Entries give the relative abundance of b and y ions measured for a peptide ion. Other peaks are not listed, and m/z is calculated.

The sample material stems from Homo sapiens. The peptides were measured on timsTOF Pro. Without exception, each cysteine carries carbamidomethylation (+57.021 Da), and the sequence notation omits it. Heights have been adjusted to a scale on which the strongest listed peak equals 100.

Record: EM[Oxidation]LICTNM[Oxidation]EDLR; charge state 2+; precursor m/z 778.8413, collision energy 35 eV
277.0853 82 b2
503.2534 81 b4
663.2841 52 b5
679.3079 100 y5
1054.4292 18 y8
1167.5133 10 y9

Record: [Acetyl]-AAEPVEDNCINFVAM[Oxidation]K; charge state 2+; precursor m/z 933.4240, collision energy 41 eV
294.1482 75 y2
314.1347 64 b3
365.1853 63 y3
411.1874 76 b4
464.2537 53 y4
510.2558 100 b5
725.3651 68 y6
838.4492 32 y7
998.4798 36 y8
1227.5497 27 y10
1455.6606 8 y12
1552.7134 30 y13

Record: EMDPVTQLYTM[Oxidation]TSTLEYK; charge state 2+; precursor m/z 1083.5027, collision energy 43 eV
310.1761 67 y2
376.1173 72 b3
439.2187 100 y3
473.1701 85 b4
552.3028 80 y4
572.2385 82 b5
653.3505 88 y5
673.2861 72 b6
740.3825 50 y6
801.3447 71 b7
841.4302 14 y7
914.4288 51 b8
988.4656 50 y8
1077.4921 99 b9
1089.5133 28 y9
1252.5765 68 y10
1365.6606 14 y11

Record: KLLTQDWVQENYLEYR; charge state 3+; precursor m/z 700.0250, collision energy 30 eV
443.2451 100 b7 2+
467.2249 19 y3
557.7618 63 y8 2+
580.3090 34 y4
607.2960 55 y9 2+
621.3299 38 b10 2+
699.4036 39 b6
700.3357 63 y10 2+
743.3723 58 y5
816.4250 38 b13 2+
857.4152 65 y6
885.4829 60 b7
984.5513 48 b8
986.4578 32 y7
1112.6099 34 b9
1114.5164 43 y8

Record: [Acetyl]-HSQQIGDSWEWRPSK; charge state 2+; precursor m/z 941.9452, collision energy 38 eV
693.3315 100 b6
802.4206 99 y6
895.3904 67 b8
988.4999 50 y7
1075.5320 70 y8

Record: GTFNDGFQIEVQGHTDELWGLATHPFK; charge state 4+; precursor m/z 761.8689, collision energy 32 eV
294.1812 45 y2
391.2340 46 y3
407.2345 46 y7 2+
420.1878 27 b4
435.7452 34 y8 2+
528.7849 58 y9 2+
535.2147 64 b5
592.2361 51 b6
629.3406 65 y5
700.3777 82 y6
739.3046 35 b7
813.4617 63 y7
854.9257 100 y15 2+
867.3632 25 b8
870.4832 83 y8
918.9550 43 y16 2+
938.4108 41 b17 2+
968.4892 28 y17 2+
1033.0105 23 y18 2+
1056.5625 25 y9
1089.5526 56 y19 2+
1109.4899 29 b10
1153.5818 6 y20 2+
1255.6268 21 y22 2+